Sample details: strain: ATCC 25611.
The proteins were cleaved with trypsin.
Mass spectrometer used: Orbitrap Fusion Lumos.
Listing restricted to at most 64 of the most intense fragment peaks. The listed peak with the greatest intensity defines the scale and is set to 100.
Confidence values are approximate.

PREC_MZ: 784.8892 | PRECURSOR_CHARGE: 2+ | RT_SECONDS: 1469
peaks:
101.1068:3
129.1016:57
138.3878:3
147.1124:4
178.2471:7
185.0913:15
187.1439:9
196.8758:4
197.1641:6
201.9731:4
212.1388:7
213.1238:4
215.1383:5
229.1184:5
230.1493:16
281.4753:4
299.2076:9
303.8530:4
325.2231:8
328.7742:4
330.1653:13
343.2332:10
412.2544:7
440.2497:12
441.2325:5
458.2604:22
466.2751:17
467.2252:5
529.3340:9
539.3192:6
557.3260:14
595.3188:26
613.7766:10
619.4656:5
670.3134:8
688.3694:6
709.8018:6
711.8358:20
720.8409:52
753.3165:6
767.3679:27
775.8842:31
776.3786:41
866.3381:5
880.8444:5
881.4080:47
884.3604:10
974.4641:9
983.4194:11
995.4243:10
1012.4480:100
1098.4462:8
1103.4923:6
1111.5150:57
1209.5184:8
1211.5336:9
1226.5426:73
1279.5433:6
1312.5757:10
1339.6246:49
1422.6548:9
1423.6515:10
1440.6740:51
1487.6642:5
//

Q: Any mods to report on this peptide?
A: No, there is none to report.

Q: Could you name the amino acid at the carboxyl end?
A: Lysine [K].

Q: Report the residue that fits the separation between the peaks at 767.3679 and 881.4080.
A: The residue matching the gap of 114.0401 is asparagine (N), residue mass 114.0429.

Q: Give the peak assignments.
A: 101.11 [a1] | 129.10 [y1-H2O] | 147.11 [y1] | 187.14 [int(TI-CO)] | 212.14 [b2-H2O] | 213.12 [b2-NH3] | 215.14 [int(TI)] | 229.12 [int(ID)] | 230.15 [b2] | 325.22 [b3-H2O] | 330.17 [int(TID)] | 343.23 [b3] | 440.25 [b4-H2O] | 441.23 [b4-NH3] | 458.26 [b4] | 466.28 [y3] | 529.33 [a5] | 539.32 [b5-H2O] | 557.33 [b5] | 595.32 [y4] | 613.78 [y10^2+] | 670.31 [y11^2+] | 688.37 [b6] | 711.84 [b12^2+] | 720.84 [y12^2+] | 767.37 [y6] | 775.88 [parent-H2O^2+] | 776.38 [parent-NH3^2+] | 881.41 [y7] | 974.46 [b9] | 995.42 [y8-NH3] | 1012.45 [y8] | 1103.49 [b10] | 1111.52 [y9] | 1209.52 [y10-NH3] | 1226.54 [y10] | 1339.62 [y11] | 1422.65 [b12] | 1423.65 [y12-NH3] | 1440.67 [y12]

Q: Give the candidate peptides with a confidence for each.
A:
  KTIDVMNGDEYRK | 99%

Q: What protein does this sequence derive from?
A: SusC/RagA family protein (CTM58_09530, A0A2M8TWG0), residues 262 to 274 (not unique: other genes encoding it, 12).

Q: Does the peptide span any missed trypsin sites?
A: Yes: after K1 and R12 (2 in all).

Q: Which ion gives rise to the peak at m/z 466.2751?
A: m/z 466.2751 represents y3, namely the last 3 residues (YRK), charge 1+.

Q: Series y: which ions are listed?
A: y1, y3, y4, y6, y7, y8, y9, y10, y11 and y12.